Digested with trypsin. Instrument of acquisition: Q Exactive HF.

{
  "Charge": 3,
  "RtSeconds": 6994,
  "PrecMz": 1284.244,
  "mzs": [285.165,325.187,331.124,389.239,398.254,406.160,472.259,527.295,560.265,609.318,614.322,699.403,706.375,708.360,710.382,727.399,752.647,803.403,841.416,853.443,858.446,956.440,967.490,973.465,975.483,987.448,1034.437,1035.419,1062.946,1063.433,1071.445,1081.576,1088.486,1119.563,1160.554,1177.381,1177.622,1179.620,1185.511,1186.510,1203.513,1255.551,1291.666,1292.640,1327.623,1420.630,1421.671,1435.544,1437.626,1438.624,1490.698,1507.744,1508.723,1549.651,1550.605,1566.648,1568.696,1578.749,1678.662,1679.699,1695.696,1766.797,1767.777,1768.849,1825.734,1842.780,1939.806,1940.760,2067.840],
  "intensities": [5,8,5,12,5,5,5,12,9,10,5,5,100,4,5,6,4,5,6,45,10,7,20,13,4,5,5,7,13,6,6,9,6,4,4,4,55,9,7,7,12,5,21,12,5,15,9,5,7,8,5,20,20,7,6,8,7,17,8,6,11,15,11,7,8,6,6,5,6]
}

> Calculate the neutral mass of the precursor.
3849.710 Da [(m/z − 1.00728) × 3].

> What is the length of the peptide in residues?
The peptide is 33 residues long.

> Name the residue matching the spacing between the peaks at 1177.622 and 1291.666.
The peaks are 114.044 apart, matching asparagine (N) with residue mass 114.043.

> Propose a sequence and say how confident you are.
QRIESLMDDDSFEEFNQGMASENPLNFPGYLEK (99%)

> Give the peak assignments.
706.375,y6
1177.622,y10
853.443,y7
1291.666,y11
1507.744,y13
967.490,y8
1578.749,y14
1420.630,b12-NH3
1766.797,y16
973.465,b8
1062.946,b18-NH3++
527.295,b4
389.239,y3
1203.513,b10
1695.696,b14
858.446,b7
609.318,y5
560.265,int. PGYLE
1438.624,b12 isotope
1678.662,b14-NH3
1566.648,b13
325.187,int. NPL
1825.734,b15-NH3
1186.510,b10-NH3
1437.626,b12
956.440,b8-NH3
1185.511,b10-H2O
1549.651,b13-NH3
1088.486,b9
1071.445,b18++
841.416,b7-NH3
1939.806,b16-NH3
2067.840,b17-NH3
727.399,b6
1842.780,b15
710.382,b6-NH3
406.160,int. FEE
1034.437,b17-NH3++
285.165,b2
614.322,b5
331.124,int. SEN
398.254,b3
1490.698,y13-NH3